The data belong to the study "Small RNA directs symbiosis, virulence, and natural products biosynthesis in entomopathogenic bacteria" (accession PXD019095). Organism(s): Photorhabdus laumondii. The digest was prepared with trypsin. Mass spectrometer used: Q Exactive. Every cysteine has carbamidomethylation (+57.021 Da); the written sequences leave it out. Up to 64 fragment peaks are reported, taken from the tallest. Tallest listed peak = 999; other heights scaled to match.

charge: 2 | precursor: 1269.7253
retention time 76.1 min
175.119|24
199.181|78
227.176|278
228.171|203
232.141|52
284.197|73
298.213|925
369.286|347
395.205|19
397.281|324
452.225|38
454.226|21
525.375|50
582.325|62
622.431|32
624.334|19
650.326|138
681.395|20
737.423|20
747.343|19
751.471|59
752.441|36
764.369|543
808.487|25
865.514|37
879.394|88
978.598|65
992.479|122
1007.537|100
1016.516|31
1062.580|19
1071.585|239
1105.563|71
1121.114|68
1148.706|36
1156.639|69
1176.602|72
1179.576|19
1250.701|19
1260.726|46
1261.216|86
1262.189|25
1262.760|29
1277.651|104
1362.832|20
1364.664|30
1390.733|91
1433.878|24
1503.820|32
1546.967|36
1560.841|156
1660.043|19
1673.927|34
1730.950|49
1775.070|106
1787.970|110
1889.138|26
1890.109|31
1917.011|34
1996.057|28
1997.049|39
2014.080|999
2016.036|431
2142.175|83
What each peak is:
- y20, 2014.080
- b3, 298.213
- y7, 764.369
- a4, 369.286
- b4, 397.281
- b2, 227.176
- y21^2, 1071.585
- int. VK, 228.171
- y15, 1560.841
- y6, 650.326
- y9, 992.479
- y18, 1787.970
- b18, 1775.070
- y12, 1277.651
- y20^2, 1007.537
- y13, 1390.733
- y8, 879.394
- parent-NH3^2, 1261.216
- y21, 2142.175
- a2, 199.181
- int. LAV, 284.197
- y11, 1176.602
- y10, 1105.563
- y23^2, 1156.639
- y22^2, 1121.114
- b10, 978.598
- b7, 751.471
- y2, 232.141
- b5, 525.375
- y17, 1730.950
- parent-H2O^2, 1260.726
- y20-NH3, 1997.049
- y4, 452.225
- b9, 865.514
- b12, 1148.706
- b16, 1546.967
- y19, 1917.011
- y16, 1673.927
- y14, 1503.820
- b6, 622.431
- y20-H2O, 1996.057
- b8, 808.487
- y1, 175.119
- b15, 1433.878
- int. PEGGI, 454.226
- b14, 1362.832
- y21-H2O^2, 1062.580
- y7-NH3, 747.343
- y3, 395.205
- b17, 1660.043
Rank 1: LLAVKPEGGIGLLTAILDNPTGYGR - 0.99
Bonds covered: 22 of 24; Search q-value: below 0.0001; From protein: Bifunctional protein GlmU (glmU, Q7NA96); Residues: 117-141; Protein's organism: Photorhabdus laumondii; Measured neutral mass: 2537.436 Da